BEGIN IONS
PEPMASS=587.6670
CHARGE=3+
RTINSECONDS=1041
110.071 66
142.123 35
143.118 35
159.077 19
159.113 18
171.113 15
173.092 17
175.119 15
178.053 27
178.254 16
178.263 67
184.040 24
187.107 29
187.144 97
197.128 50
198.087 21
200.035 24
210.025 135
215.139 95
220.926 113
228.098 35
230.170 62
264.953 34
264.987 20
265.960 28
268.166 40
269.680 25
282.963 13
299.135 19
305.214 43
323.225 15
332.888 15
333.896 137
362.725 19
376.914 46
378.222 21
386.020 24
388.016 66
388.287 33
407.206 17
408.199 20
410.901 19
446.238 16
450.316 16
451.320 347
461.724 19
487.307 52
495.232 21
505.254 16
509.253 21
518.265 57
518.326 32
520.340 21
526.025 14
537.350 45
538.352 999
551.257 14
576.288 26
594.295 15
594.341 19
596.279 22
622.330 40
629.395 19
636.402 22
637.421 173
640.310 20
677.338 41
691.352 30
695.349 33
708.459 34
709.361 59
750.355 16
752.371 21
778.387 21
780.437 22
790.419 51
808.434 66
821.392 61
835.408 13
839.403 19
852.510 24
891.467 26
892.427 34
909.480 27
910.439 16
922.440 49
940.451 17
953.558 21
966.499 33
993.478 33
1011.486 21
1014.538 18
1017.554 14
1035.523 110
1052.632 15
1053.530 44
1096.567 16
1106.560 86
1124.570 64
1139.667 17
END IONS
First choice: ITAAQHSVTGSAVSK(+304.21)
Confidence: 99%
Mods: a TMTpro tag on K15
Elemental formula: C69[13C]7H130N20[15N]2O25
Error: +2.2 ppm
Bond coverage: 10 of 14
Taxon: Mus musculus
Neutral mass: 1759.979 Da
Order taken from the database: I1-T2, A3-H6
Explained peaks: 110.071 (imm H), 143.118 (internal-AV-CO), 159.077 (internal-TG), 159.113 (internal-SV-CO), 171.113 (internal-AV), 173.092 (internal-TA), 187.107 (internal-SV), 187.144 (a2), 197.128 (b2-H2O), 215.139 (b2), 268.166 (b3-H2O), 269.680 (y2^2), 305.214 (whole tag), 408.199 (internal-AAQH), 446.238 (b9-H2O^2), 451.320 (y1), 518.265 (b11-H2O^2), 520.340 (y2-H2O), 538.352 (y2), 622.330 (b6), 637.421 (y3), 691.352 (b7-H2O), 708.459 (y4), 709.361 (b7), 780.437 (a8), 790.419 (b8-H2O), 808.434 (b8), 852.510 (y6), 891.467 (b9-H2O), 909.480 (b9), 953.558 (y7), 966.499 (b10), 1035.523 (b11-H2O), 1052.632 (y8), 1053.530 (b11), 1106.560 (b12-H2O), 1124.570 (b12), 1139.667 (y9)

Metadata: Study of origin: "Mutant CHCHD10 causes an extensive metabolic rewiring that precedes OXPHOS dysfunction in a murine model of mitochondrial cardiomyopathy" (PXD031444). The sample was obtained from Mus musculus. Sample details: material: heart. The proteins had been digested by trypsin. Fragmentation: HCD; instrument: Orbitrap Fusion Lumos.